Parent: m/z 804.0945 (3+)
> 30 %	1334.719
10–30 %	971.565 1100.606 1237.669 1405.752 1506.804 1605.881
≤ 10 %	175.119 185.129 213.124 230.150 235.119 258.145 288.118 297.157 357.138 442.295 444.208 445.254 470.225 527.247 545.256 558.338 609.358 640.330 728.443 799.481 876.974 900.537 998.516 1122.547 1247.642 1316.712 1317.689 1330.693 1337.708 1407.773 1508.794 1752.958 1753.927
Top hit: (cam)-ISGETIFVTAPHEATAGIIGVNR - 65%
Fragment annotation: 175.12 y1, 230.15 a2, 235.12 int. PH, 258.15 b2, 288.12 int. GET, 297.16 b3-H2O, 444.21 b4, 445.25 y4, 527.25 b5-H2O, 545.26 b5, 558.34 y5, 640.33 b6-H2O, 728.44 y7, 799.48 y8, 876.97 y17++, 900.54 y9, 971.57 y10, 1100.61 y11, 1237.67 y12, 1316.71 y13-H2O, 1317.69 y13-NH3, 1334.72 y13, 1405.75 y14, 1506.80 y15, 1605.88 y16, 1752.96 y17

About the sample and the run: organism=Mus musculus. Proteins were digested with trypsin. Instrument for these spectra: Q Exactive HF.